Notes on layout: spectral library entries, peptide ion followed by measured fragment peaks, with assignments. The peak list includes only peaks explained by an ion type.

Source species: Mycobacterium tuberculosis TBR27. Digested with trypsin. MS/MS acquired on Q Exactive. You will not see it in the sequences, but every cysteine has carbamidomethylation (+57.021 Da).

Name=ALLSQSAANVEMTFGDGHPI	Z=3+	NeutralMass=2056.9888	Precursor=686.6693
# peak_mz, Int., Ion
120.081, 71, Imm-F
157.134, 77, a2
185.129, 98, b2
229.155, 63, y2
298.213, 28, b3
367.136, 72, internal GDGH
385.253, 24, b4
423.237, 33, y4
595.284, 100, y6
742.348, 67, y7
843.399, 64, y8
856.459, 37, b9
928.430, 39, y18-H2O^2
955.527, 29, b10
974.445, 39, y9
1103.497, 25, y10
//
Est. probability: 0.99